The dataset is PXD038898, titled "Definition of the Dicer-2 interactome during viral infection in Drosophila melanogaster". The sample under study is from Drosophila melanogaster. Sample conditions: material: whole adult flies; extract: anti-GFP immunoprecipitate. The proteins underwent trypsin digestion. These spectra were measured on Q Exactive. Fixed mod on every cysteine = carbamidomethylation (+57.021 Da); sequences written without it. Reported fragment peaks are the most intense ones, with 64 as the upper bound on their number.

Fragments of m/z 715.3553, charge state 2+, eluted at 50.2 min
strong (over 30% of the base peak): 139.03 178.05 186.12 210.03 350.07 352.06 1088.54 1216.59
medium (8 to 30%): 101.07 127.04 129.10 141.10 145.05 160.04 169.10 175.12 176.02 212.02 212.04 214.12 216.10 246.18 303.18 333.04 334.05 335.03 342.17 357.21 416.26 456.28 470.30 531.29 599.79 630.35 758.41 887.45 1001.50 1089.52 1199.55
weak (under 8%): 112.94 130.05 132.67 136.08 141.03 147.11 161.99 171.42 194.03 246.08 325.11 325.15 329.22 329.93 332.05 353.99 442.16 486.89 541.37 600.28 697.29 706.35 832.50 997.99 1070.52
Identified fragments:
175.12: y1
303.18: y2
416.26: y3
531.29: y4
630.35: y5
758.41: y6
887.45: y7
1001.50: y8
1088.54: y9
1216.59: y10
214.12: b2
342.17: b3
1070.52: y9-H2O
1199.55: y10-NH3
599.79: y10-H2O 2+
600.28: y10-NH3 2+
325.15: b3-NH3
186.12: a2
706.35: parent-H2O 2+
101.07: imm(Q)
Best candidate: NVQSNEQVDIQR, 0.99
PTMs: none; Theoretical neutral mass: 1428.6957 Da; Matched intensity: 39%; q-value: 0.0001; Protein match: Cwc25 (Cwc25, Q9VQF5); Residues: 139-150; Measured neutral mass: 1428.696 Da